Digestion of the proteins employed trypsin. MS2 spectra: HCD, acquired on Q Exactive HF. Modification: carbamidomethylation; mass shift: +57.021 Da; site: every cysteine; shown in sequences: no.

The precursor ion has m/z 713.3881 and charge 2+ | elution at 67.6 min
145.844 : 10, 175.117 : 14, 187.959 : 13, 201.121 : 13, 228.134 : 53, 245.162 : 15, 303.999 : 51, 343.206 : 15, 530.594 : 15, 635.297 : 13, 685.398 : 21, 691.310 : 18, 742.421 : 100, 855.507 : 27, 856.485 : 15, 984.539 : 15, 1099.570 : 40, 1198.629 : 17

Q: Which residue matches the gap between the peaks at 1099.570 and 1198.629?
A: Subtraction gives 99.059, which matches the residue mass of valine (V) (99.068).

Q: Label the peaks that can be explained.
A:
m/z 175.117: y1
m/z 685.398: y6
m/z 343.206: y6^2+
m/z 742.421: y7
m/z 855.507: y8
m/z 984.539: y9
m/z 1099.570: y10
m/z 1198.629: y11
m/z 228.134: b2

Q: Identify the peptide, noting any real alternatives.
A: INVDEIGPQTLAR
Conf.: high, 99%